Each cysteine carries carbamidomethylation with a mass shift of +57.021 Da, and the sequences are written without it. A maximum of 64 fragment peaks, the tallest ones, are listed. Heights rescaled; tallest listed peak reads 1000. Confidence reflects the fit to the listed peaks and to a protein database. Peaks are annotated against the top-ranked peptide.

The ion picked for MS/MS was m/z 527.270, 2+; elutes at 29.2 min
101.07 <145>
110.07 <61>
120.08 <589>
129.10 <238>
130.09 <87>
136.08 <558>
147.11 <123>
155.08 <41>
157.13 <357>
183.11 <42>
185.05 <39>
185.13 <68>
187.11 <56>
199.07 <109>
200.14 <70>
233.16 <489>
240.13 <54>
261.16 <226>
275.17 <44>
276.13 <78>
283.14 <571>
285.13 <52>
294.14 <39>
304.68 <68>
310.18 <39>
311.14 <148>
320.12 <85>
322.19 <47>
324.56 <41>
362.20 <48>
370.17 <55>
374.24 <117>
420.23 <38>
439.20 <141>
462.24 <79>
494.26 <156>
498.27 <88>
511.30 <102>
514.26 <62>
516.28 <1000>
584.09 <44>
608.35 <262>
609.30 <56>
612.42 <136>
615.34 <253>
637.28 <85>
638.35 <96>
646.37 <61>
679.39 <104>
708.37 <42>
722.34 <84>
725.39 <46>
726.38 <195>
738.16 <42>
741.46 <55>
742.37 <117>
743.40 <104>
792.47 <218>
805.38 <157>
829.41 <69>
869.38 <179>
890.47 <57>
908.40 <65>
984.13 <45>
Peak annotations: 516.28 (y5); 120.08 (imm(F)); 283.14 (a2); 136.08 (imm(Y)); 615.34 (y6); 129.10 (y1-H2O); 726.38 (y7-NH3); 311.14 (b2); 101.07 (imm(Q)); 439.20 (b3); 147.11 (y1); 743.40 (y7); 498.27 (y5-H2O); 130.09 (y1-NH3); 276.13 (internal FQ); 890.47 (y8); 370.17 (internal PGSQ); 362.20 (y3); 725.39 (y7-H2O); 275.17 (y2); 155.08 (internal PG)
Assignment: YFQVPGSQK (confidence 0.99)
Formula: C49H72N12O14; Theoretical neutral mass: 1052.5291 Da; Backbone bonds with an ion: 7 of 8; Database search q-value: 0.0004; Stretches of unproven order: P5-G6
Looks chimeric with: FIIAPHNIK, 2+, precursor 526.81. Ions: 261.16 (b2); 374.24 (b3); 511.30 (y4); 608.35 (y5); 679.39 (b6); 792.47 (y7)

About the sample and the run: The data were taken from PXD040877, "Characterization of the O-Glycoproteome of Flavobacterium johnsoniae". The sample originates from Flavobacterium johnsoniae UW101. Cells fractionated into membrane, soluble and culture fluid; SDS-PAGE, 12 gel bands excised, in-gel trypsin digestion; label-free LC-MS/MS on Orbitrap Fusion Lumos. Digestion: trypsin. MS/MS acquired on Orbitrap Fusion Lumos.